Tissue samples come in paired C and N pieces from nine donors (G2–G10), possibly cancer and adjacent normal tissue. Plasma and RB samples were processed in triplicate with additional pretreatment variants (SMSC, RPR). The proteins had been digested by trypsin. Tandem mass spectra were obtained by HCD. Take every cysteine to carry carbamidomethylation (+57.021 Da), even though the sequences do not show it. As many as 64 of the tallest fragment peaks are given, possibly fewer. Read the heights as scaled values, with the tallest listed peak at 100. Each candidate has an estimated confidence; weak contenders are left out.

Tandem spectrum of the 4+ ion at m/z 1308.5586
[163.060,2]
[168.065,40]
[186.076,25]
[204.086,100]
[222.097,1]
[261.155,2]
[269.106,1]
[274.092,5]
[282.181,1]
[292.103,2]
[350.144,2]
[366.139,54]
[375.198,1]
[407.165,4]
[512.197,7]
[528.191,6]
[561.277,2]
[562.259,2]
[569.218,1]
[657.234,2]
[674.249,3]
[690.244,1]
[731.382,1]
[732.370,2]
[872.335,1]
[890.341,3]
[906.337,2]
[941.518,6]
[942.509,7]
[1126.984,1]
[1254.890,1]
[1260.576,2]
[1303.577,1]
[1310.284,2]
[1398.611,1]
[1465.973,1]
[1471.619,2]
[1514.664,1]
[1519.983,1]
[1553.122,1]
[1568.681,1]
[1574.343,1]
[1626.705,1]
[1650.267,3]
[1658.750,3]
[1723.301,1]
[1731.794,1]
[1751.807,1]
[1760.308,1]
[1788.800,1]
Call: none found
Measured neutral mass: 5230.205 Da